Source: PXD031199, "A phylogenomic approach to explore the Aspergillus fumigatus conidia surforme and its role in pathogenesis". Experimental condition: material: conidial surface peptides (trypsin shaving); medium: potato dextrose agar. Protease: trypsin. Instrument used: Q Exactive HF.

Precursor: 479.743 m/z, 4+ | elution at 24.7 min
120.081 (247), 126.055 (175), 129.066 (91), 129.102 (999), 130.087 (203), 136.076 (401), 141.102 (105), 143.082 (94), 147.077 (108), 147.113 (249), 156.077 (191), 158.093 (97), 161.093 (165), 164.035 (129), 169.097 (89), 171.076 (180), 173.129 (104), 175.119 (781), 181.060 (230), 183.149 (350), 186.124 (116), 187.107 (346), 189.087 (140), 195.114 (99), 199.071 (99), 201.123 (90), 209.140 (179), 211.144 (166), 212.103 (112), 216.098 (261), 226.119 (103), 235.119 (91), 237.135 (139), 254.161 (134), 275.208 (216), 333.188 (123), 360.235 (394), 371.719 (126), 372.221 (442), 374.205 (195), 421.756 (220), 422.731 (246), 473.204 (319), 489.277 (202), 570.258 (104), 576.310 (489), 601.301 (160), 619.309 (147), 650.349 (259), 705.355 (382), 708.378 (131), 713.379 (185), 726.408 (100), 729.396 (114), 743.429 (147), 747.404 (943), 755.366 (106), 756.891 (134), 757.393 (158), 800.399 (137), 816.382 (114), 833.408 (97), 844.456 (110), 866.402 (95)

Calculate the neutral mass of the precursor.
1914.943 Da, i.e. (m/z − 1.00728) × 4.

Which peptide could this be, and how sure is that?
{"SQTSSPRPELQESEGKR": "confident"}

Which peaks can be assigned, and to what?
158.093 = y1-17 | 175.119 = y1 | 199.071 = b2-17 | 216.098 = b2 | 360.235 = y3 | 473.204 = b5-18 | 489.277 = y4 | 576.310 = y5 | 705.355 = y6 | 713.379 = y12(2+) | 756.891 = y13(2+) | 757.393 = y13(2+)+i | 816.382 = y7-17 | 833.408 = y7

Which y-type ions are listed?
y1, y3, y4, y5, y6, y7, y12 and y13.